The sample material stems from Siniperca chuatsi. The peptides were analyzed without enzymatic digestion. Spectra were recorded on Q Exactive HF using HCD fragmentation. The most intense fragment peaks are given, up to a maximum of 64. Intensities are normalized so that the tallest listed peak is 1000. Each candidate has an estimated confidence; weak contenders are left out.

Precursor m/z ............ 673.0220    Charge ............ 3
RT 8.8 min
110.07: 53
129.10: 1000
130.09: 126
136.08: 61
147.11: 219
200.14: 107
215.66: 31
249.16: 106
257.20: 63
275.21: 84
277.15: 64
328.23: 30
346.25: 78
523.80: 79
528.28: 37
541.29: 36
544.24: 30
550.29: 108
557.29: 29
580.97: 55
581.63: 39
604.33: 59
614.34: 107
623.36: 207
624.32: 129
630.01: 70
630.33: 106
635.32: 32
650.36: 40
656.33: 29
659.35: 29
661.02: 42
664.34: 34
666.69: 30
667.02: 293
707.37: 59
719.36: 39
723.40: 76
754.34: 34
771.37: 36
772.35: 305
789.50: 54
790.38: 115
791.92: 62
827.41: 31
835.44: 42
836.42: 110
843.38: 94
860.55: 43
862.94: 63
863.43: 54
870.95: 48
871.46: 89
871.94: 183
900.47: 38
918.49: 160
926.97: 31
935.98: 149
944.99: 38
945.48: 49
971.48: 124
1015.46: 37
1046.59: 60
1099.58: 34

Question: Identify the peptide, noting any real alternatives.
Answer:
  LYASHGAADEAAASGKKGGKK (confident, 99%)

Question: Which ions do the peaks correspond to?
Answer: imm H at 110.07, y(1)-18 at 129.10, y(1)-17 at 130.09, imm Y at 136.08, y(1) at 147.11, a(2) at 249.16, y(2)-18 at 257.20, y(2) at 275.21, b(2) at 277.15, y(18)^3 at 557.29, y(19)^3 at 580.97, y(20)^3 at 635.32, y(14)-18^2 at 650.36, y(14)^2 at 659.35, precursor-18^3 at 667.02, y(16)^2 at 723.40, b(8) at 771.37, y(8) at 789.50, y(17)^2 at 791.92, y(18)^2 at 835.44, y(9) at 860.55, b(19)-18^2 at 862.94, b(19)-17^2 at 863.43, y(19)^2 at 870.95, y(19)^2 isotope at 871.46, b(19)^2 at 871.94, b(20)-18^2 at 926.97, b(20)^2 at 935.98, b(10) at 1015.46